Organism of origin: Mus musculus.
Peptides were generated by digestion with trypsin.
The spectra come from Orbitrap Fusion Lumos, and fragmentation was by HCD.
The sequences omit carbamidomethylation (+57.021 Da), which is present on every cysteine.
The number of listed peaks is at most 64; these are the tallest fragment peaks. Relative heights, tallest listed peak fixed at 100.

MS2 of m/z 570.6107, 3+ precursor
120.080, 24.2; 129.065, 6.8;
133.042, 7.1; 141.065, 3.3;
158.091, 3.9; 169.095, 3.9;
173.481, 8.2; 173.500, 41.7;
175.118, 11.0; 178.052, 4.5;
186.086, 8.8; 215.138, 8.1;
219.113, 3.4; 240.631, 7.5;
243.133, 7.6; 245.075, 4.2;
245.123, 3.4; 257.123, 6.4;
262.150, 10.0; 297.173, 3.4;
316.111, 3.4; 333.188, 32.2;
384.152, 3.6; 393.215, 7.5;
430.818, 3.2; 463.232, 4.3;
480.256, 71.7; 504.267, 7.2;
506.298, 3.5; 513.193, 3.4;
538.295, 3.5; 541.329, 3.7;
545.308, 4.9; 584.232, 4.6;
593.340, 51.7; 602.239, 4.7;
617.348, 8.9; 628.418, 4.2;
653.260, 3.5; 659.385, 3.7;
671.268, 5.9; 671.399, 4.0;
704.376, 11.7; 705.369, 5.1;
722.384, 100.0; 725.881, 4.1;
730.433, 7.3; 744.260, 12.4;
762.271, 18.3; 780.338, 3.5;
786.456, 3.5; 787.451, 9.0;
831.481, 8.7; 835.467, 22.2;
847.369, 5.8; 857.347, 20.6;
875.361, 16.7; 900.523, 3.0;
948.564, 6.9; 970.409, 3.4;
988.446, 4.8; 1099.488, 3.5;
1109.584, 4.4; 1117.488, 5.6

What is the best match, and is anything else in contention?
GAGTDEACLIEIFASR
Assignment confidence: high

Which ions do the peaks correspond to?
  722.38 y(6)
  480.26 y(4)
  593.34 y(5)
  333.19 y(3)
  120.08 Imm-F
  835.47 y(7)
  857.35 b(9)-H2O
  762.27 b(8)
  875.36 b(9)
  744.26 b(8)-H2O
  704.38 y(6)-H2O
  175.12 y(1)
  262.15 y(2)
  186.09 b(3)
  215.14 internal IE-CO
  243.13 internal IE
  240.63 y(4)++
  133.04 Imm-C(cam)
  948.56 y(8)
  129.07 b(2)
  1117.49 b(11)
  705.37 y(6)-NH3
  988.45 b(10)
  602.24 b(7)
  584.23 b(7)-H2O
  463.23 y(4)-NH3
  245.08 internal DE
  158.09 a(3)
  384.15 b(5)-H2O
  1099.49 b(11)-H2O
  219.11 internal FA
  297.17 y(5)++
  316.11 internal DEA
  245.12 y(2)-NH3
  513.19 b(6)-H2O

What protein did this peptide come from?
Annexin A11 (Anxa11, P97384), residues 285 to 300.

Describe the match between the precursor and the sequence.
Calc. m/z 570.6103, error +0.7 ppm.